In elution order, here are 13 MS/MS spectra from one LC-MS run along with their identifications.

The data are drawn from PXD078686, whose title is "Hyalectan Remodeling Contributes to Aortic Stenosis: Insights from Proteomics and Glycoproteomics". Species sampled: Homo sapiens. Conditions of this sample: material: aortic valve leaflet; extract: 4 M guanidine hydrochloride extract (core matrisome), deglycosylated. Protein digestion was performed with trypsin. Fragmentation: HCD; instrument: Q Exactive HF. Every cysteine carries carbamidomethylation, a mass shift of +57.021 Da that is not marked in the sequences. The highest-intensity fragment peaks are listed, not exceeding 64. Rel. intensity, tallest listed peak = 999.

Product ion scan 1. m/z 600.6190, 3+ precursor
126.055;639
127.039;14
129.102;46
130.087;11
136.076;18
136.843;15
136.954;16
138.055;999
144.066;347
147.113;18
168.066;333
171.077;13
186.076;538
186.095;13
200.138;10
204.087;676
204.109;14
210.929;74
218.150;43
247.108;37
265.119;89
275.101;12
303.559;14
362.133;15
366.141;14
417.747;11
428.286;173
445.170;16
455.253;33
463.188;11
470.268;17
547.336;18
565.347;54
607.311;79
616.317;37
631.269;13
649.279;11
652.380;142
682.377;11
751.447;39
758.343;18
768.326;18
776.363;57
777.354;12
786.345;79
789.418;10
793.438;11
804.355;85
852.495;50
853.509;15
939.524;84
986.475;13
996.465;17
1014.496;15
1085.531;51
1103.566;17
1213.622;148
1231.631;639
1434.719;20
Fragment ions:
147.113: y(1)
218.150: y(2)
428.286: y(4)
565.347: y(5)
652.380: y(6)
751.447: y(7)
852.495: y(8)
939.524: y(9)
470.268: y(9)(2+)
804.355: b(7)
1014.496: b(9)
1085.531: b(10)
129.102: y(1)-H2O
130.087: y(1)-NH3
200.138: y(2)-H2O
417.747: y(8)-H2O(2+)
275.101: b(2)-H2O
362.133: b(3)-H2O
463.188: b(4)-H2O
649.279: b(6)-H2O
786.345: b(7)-H2O
265.119: a(2)
776.363: a(7)
138.055: oxonium HexNAc fragment
144.066: oxonium HexNAc fragment
168.066: oxonium HexNAc-2H2O
186.076: oxonium HexNAc-H2O
204.087: oxonium HexNAc
366.141: oxonium HexHexNAc
616.317: Y0(2+)
1231.631: Y0
1434.719: Y1
136.076: imm. Y
Call: EYSTVSHPIAK + O-linked sugar of composition HexNAc2Hex1 (+568.212 Da) (site open)
ID confidence: 0.90
Competing matches: n/a

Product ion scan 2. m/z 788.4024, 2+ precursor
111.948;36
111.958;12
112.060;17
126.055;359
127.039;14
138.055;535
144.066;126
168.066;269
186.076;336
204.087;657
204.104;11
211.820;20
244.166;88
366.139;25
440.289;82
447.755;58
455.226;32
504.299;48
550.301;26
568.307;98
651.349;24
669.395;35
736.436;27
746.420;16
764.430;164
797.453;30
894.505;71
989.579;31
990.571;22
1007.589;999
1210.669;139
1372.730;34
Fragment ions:
244.166: y(2)
440.289: y(4)
669.395: y(6)
797.453: y(7)
894.505: y(8)
447.755: y(8)(2+)
568.307: b(5)
764.430: b(7)
550.301: b(5)-H2O
746.420: b(7)-H2O
736.436: a(7)
138.055: oxonium HexNAc fragment
144.066: oxonium HexNAc fragment
168.066: oxonium HexNAc-2H2O
186.076: oxonium HexNAc-H2O
204.087: oxonium HexNAc
366.139: oxonium HexHexNAc
504.299: Y0(2+)
1007.589: Y0
1210.669: Y1
455.226: internal PQTQ
651.349: internal PQTQPV
Call: IPQT(O-HexNAc2Hex1)QPVPK
ID confidence: 0.90
Competing matches: n/a
Monoisotopic mass: 1574.7927 Da; Precursor error: -1.6 ppm; Intensity explained: 87%

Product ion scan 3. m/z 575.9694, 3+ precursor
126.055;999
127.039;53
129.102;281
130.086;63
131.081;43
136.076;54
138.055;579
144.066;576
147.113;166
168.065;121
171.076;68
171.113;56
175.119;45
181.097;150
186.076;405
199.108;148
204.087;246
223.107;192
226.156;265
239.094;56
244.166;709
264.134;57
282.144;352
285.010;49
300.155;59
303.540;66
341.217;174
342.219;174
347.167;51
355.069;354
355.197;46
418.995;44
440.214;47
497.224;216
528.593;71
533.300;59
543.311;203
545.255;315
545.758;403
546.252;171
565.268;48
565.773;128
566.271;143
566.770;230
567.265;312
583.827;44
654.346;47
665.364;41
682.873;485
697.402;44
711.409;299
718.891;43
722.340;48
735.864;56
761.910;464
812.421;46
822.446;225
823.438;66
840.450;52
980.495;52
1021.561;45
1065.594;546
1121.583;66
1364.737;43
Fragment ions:
147.113: y(1)
244.166: y(2)
543.311: y(5)
711.409: y(7)
840.450: y(8)
1065.594: y(10)
533.300: y(10)(2+)
583.827: y(11)(2+)
1364.737: y(13)
682.873: y(13)(2+)
812.421: b(8)
980.495: b(10)
129.102: y(1)-H2O
130.086: y(1)-NH3
226.156: y(2)-H2O
822.446: y(8)-H2O
440.214: b(5)-H2O
665.364: b(7)-H2O
131.081: a(2)
138.055: oxonium HexNAc fragment
144.066: oxonium HexNAc fragment
168.065: oxonium HexNAc-2H2O
186.076: oxonium HexNAc-H2O
204.087: oxonium HexNAc
761.910: Y0(2+)
171.113: internal PT-CO
181.097: internal PT-H2O
199.108: internal PT
282.144: internal PTT-H2O
300.155: internal PTT
355.197: internal PKE
654.346: internal PTTPKE
Call: SAPTTPKEPAPTTPK with O-linked sugar of composition HexNAc1 (+203.079 Da) (unlocalised)
ID confidence: 0.90
Competing matches: n/a

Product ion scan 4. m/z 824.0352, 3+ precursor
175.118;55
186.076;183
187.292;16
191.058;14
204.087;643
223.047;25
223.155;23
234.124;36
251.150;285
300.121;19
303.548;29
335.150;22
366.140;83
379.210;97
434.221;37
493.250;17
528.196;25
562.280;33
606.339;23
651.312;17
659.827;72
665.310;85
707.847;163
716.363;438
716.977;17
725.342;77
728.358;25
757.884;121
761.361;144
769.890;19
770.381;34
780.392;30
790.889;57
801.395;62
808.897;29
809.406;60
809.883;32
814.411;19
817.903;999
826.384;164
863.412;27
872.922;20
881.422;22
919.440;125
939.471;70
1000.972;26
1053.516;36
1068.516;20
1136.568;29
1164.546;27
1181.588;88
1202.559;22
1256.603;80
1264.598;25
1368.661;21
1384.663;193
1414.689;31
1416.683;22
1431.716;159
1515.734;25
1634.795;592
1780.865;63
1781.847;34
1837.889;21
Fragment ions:
175.118: y(1)
335.150: y(2)
434.221: y(3)
562.280: y(4)
725.342: y(5)
826.384: y(6)
939.471: y(7)
1053.516: y(8)
1181.588: y(9)
659.827: y(10)(2+)
251.150: b(2)
379.210: b(3)
493.250: b(4)
606.339: b(5)
1164.546: y(9)-NH3
651.312: y(10)-NH3(2+)
223.155: a(2)
186.076: oxonium HexNAc-H2O
204.087: oxonium HexNAc
366.140: oxonium HexHexNAc
528.196: oxonium Hex2HexNAc
716.363: Y0(2+)
817.903: Y1(2+)
919.440: Y2(2+)
1431.716: Y0
1634.795: Y1
1780.865: Y1+Fuc
1837.889: Y2
Call: IHQN(HexNAc2Hex3Fuc1)ITYQVCR
ID confidence: 0.90
Competing matches: n/a
Monoisotopic mass: 2469.0840 Da; Precursor error: -0.1 ppm; Intensity explained: 73%

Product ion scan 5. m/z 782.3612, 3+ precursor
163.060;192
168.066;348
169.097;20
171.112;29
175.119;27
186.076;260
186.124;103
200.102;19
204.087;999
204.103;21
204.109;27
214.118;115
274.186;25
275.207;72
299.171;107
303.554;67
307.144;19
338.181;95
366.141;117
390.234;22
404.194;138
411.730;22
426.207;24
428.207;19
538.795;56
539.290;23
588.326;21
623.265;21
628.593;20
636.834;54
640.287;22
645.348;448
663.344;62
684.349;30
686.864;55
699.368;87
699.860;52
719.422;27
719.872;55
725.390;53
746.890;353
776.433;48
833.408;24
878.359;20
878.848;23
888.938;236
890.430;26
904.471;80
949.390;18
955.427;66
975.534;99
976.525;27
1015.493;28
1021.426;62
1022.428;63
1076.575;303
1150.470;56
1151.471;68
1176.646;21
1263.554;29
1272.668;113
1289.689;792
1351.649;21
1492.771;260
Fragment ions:
275.207: y(2)
390.234: y(3)
663.344: y(5)
776.433: y(6)
975.534: y(8)
1076.575: y(9)
538.795: y(9)(2+)
588.326: y(10)(2+)
214.118: b(2)
1015.493: b(9)
186.124: a(2)
168.066: oxonium HexNAc-2H2O
186.076: oxonium HexNAc-H2O
204.087: oxonium HexNAc
366.141: oxonium HexHexNAc
746.890: Y1(2+)
1289.689: Y0
1492.771: Y1
200.102: internal AQ
Call: N(HexNAc2Hex4)VTAQICIDKK with an M+1 precursor
ID confidence: 0.90
Competing matches: n/a
Monoisotopic mass: 2343.0510 Da; Intensity explained: 60%

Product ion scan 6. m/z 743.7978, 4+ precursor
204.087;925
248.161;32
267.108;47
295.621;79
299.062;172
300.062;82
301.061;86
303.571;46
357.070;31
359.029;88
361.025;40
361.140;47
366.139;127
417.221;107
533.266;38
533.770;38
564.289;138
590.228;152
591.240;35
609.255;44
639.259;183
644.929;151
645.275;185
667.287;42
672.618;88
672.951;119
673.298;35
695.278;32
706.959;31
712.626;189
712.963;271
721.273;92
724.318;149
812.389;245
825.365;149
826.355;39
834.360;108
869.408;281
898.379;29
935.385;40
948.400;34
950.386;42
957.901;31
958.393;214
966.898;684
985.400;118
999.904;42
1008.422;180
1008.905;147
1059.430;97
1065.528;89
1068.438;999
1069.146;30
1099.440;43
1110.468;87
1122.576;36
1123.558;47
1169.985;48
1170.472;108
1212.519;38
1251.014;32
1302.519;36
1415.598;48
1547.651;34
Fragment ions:
417.221: y(4)
564.289: y(5)
724.318: y(6)
825.365: y(7)
985.400: y(8)
1099.440: y(9)
1212.519: y(10)
898.379: y(15)(2+)
267.108: b(2)
590.228: b(5)
295.621: b(5)(2+)
721.273: b(6)
361.140: b(6)(2+)
834.360: b(7)
948.400: b(8)
204.087: oxonium HexNAc
366.139: oxonium HexHexNAc
644.929: Y0(3+)
712.626: Y1(3+)
966.898: Y0(2+)
1068.438: Y1(2+)
1169.985: Y2(2+)
1251.014: Y3(2+)
712.963: Y1(3+) isotope
Call: HEEGHMLNCTCFGQGR plus an N-glycan near 1038 Da; its composition is open, taking the precursor as the M+1 isotope peak
ID confidence: 0.90
Competing matches: n/a

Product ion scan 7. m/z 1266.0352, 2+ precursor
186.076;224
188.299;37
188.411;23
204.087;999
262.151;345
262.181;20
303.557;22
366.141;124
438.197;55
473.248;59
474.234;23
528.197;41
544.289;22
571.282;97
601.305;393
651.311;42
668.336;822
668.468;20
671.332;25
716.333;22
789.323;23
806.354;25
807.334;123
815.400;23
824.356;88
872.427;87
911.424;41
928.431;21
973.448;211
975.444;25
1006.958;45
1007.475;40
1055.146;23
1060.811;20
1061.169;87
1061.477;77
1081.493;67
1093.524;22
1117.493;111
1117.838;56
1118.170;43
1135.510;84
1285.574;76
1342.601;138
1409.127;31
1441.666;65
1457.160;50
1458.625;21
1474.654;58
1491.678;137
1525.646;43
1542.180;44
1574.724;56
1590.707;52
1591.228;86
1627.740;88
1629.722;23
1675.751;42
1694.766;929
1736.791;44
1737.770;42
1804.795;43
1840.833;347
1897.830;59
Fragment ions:
262.151: y(2)
474.234: y(4)
571.282: y(5)
668.336: y(6)
815.400: y(7)
872.427: y(8)
824.356: b(7)
651.311: y(6)-NH3
806.354: b(7)-H2O
807.334: b(7)-NH3
186.076: oxonium HexNAc-H2O
204.087: oxonium HexNAc
366.141: oxonium HexHexNAc
528.197: oxonium Hex2HexNAc
1491.678: Y0
1694.766: Y1
1840.833: Y1+Fuc
1897.830: Y2
Call: FEN(HexNAc2Hex3Fuc1)QTGFPPPDSR with an M+1 precursor
ID confidence: 0.90
Competing matches: n/a
Monoisotopic mass: 2529.0541 Da; Intensity explained: 63%

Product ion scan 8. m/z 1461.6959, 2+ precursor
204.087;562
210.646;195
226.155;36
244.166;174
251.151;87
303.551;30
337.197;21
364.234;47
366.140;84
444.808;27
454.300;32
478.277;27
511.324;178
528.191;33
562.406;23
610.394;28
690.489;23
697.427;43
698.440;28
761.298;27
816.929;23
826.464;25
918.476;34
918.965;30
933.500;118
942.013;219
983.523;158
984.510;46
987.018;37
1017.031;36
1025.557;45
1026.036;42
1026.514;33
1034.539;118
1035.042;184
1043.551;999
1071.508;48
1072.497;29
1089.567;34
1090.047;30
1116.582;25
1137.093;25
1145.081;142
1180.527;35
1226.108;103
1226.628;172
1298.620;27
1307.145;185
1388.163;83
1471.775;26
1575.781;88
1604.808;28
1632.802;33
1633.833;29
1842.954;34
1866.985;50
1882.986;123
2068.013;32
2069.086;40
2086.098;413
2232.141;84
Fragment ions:
244.166: y(2)
454.300: y(4)
511.324: y(5)
610.394: y(6)
697.427: y(7)
826.464: y(8)
816.929: y(15)(2+)
251.151: b(2)
364.234: b(3)
478.277: b(4)
226.155: y(2)-H2O
204.087: oxonium HexNAc
366.140: oxonium HexHexNAc
528.191: oxonium Hex2HexNAc
942.013: Y0(2+)
1043.551: Y1(2+)
1116.582: Y1+Fuc(2+)
1145.081: Y2(2+)
1226.108: Y3(2+)
1307.145: Y4(2+)
1388.163: Y5(2+)
2086.098: Y1
2232.141: Y1+Fuc
Call: LHINHNN(HexNAc2Hex3Fuc1)LTESVGPLPK with an M+1 precursor
ID confidence: 0.90
Competing matches: n/a
Monoisotopic mass: 2920.3812 Da; Intensity explained: 63%

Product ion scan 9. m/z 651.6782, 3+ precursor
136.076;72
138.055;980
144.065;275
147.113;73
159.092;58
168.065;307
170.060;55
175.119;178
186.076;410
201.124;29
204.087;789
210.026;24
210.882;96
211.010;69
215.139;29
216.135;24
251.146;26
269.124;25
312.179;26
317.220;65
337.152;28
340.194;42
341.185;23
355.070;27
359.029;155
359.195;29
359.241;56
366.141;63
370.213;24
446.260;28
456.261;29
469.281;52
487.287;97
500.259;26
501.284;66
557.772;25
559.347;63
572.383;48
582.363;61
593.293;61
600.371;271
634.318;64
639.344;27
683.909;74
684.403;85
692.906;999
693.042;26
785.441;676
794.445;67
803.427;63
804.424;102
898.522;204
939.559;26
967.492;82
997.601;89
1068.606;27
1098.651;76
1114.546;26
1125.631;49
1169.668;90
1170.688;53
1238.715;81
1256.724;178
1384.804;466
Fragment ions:
147.113: y(1)
317.220: y(3)
446.260: y(4)
559.347: y(5)
785.441: y(7)
898.522: y(8)
997.601: y(9)
1098.651: y(10)
1169.668: y(11)
1256.724: y(12)
216.135: b(2)
487.287: b(5)
600.371: b(6)
939.559: b(9)
1068.606: b(10)
1125.631: b(11)
1238.715: b(12)
370.213: b(4)-H2O
469.281: b(5)-H2O
582.363: b(6)-H2O
138.055: oxonium HexNAc fragment
144.065: oxonium HexNAc fragment
168.065: oxonium HexNAc-2H2O
186.076: oxonium HexNAc-H2O
204.087: oxonium HexNAc
366.141: oxonium HexHexNAc
692.906: Y0(2+)
794.445: Y1(2+)
1384.804: Y0
201.124: internal TV
359.195: internal SATV
Call: KSATVIPEIEGIK and O-linked sugar of composition HexNAc2Hex1 (+568.212 Da), position not fixed by the fragments
ID confidence: 0.90
Competing matches: n/a

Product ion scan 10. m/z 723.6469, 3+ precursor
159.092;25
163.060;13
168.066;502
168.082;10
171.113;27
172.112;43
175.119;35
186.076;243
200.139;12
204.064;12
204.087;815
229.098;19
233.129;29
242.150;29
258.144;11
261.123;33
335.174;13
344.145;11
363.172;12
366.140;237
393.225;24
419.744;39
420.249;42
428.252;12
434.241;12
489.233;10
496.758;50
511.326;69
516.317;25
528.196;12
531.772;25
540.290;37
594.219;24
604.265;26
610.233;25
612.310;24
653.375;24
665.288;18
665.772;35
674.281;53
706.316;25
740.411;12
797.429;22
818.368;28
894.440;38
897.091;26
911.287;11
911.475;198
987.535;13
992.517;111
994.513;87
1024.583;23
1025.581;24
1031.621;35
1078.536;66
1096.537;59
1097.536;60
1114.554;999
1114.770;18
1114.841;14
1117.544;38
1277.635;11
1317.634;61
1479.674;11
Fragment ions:
175.119: y(1)
393.225: y(3)
540.290: y(4)
653.375: y(5)
740.411: y(6)
797.429: y(7)
168.066: oxonium HexNAc-2H2O
186.076: oxonium HexNAc-H2O
204.087: oxonium HexNAc
366.140: oxonium HexHexNAc
528.196: oxonium Hex2HexNAc
911.475: Y0
1114.554: Y1
1317.634: Y2
1479.674: Y3
258.144: internal GSL
Call: N(HexNAc3Hex4)GSLFAFR
ID confidence: 0.90
Competing matches: n/a
Monoisotopic mass: 2167.9155 Da; Precursor error: +1.5 ppm; Intensity explained: 69%

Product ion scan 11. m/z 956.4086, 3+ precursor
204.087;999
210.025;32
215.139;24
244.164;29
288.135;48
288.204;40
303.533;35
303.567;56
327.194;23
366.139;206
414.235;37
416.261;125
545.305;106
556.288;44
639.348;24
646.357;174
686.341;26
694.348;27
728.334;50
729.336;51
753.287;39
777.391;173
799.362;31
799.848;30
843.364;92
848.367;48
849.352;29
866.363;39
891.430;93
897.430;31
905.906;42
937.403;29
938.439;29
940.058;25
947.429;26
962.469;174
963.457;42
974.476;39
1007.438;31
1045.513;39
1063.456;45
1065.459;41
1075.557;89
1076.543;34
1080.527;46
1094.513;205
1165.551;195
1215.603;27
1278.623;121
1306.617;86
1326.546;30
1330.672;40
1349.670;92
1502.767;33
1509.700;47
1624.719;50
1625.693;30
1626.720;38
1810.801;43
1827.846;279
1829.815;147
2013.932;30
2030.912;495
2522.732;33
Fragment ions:
288.204: y(2)
416.261: y(3)
545.305: y(4)
646.357: y(5)
777.391: y(6)
891.430: y(7)
962.469: y(8)
1075.557: y(9)
1306.617: y(11)
753.287: b(7)
866.363: b(8)
937.403: b(9)
288.135: b(3)-H2O
848.367: b(8)-H2O
204.087: oxonium HexNAc
366.139: oxonium HexHexNAc
799.362: Y3(3+)
1827.846: Y0
2030.912: Y1
Call: GTFTDCALANMTEQIR plus an N-glycan near 1038 Da; its composition is open, taking the precursor as the M+1 isotope peak
ID confidence: 0.90
Competing matches: n/a

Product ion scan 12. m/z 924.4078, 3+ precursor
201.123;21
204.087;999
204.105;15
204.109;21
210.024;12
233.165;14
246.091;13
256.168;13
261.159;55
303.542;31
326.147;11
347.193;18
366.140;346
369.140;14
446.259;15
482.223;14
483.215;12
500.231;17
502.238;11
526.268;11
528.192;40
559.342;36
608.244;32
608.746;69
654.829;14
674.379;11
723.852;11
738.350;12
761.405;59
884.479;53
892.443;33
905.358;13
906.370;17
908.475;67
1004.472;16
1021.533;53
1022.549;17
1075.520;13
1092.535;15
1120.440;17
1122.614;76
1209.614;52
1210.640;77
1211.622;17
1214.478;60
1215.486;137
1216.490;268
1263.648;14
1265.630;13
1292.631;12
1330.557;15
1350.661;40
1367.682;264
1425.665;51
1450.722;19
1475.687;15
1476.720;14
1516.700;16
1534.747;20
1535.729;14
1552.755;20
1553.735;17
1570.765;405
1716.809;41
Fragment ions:
347.193: y(3)
446.259: y(4)
559.342: y(5)
674.379: y(6)
761.405: y(7)
908.475: y(8)
1122.614: y(10)
246.091: b(2)
1092.535: b(10)
1004.472: b(9)-NH3
1075.520: b(10)-NH3
204.087: oxonium HexNAc
366.140: oxonium HexHexNAc
528.192: oxonium Hex2HexNAc
1367.682: Y0
1570.765: Y1
1716.809: Y1+Fuc
233.165: internal LF-CO
261.159: internal LF
Call: N(HexNAc3Hex4Fuc1)MTLFSDLVAEK
ID confidence: 0.90
Competing matches: n/a
Monoisotopic mass: 2770.1876 Da; Precursor error: +5.0 ppm; Intensity explained: 64%

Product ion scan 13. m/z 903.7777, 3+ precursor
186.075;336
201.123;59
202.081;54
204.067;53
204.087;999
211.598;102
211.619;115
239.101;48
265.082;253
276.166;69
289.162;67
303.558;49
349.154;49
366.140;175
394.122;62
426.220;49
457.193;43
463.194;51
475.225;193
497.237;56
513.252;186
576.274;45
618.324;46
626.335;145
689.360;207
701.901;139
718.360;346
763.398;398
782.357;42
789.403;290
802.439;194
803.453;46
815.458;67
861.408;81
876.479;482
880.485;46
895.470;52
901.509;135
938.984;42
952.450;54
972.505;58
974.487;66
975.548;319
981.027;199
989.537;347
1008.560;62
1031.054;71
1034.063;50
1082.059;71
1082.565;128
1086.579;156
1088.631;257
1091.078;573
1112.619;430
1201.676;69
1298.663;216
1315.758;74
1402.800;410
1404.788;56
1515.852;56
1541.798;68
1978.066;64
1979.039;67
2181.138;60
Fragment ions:
289.162: y(2)
426.220: y(3)
513.252: y(4)
626.335: y(5)
763.398: y(6)
876.479: y(7)
975.548: y(8)
1088.631: y(9)
1315.758: y(11)
1402.800: y(12)
701.901: y(12)(2+)
1515.852: y(13)
815.458: y(14)(2+)
202.081: b(2)
349.154: b(3)
463.194: b(4)
576.274: b(5)
880.485: y(15)-NH3(2+)
186.075: oxonium HexNAc-H2O
204.087: oxonium HexNAc
366.140: oxonium HexHexNAc
989.537: Y0(2+)
1091.078: Y1(2+)
1978.066: Y0
2181.138: Y1
201.123: internal IS
Call: NSFN(HexNAc2Hex2)ISNLLVLHLSHNR with an M+1 precursor
ID confidence: 0.90
Competing matches: n/a
Monoisotopic mass: 2707.3188 Da; Intensity explained: 56%